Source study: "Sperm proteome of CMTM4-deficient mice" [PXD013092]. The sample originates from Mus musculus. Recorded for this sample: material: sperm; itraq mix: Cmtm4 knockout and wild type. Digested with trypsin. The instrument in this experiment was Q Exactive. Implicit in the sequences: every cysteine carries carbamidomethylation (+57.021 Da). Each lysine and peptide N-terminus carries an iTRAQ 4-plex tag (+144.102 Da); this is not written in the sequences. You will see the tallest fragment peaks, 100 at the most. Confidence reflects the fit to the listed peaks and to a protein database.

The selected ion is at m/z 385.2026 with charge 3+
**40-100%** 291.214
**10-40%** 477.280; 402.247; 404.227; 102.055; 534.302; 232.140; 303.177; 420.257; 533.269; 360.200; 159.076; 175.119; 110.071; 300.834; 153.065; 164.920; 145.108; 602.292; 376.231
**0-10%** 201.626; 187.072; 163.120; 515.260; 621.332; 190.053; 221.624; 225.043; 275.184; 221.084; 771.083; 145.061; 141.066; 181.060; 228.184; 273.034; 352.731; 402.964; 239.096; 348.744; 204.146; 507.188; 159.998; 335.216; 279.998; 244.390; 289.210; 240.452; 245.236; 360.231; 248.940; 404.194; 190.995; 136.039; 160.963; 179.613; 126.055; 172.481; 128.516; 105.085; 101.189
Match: SATESGGEK (almost certain, 99%)
Formula: C41[13C]6H80N12[15N]2O19; Monoisotopic mass: 1152.5866 Da; Bond coverage: 8 of 8; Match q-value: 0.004; Source protein: Cylicin-2 (Cylc2, A0A571BEE2); Specificity: one end was not made by the enzyme; Residues whose order the peaks leave open: none
Fragment ions: 102.055 [imm. E] | 145.061 [internal SG] | 145.108 [whole tag] | 159.076 [internal GE-CO] | 187.072 [internal GE] | 201.626 [y2-H2O^2] | 204.146 [a1] | 232.140 [b1] | 275.184 [a2] | 291.214 [y1] | 303.177 [b2] | 376.231 [a3] | 402.247 [y2-H2O] | 404.227 [b3] | 420.257 [y2] | 477.280 [y3] | 515.260 [b4-H2O] | 533.269 [b4] | 534.302 [y4] | 602.292 [b5-H2O] | 621.332 [y5]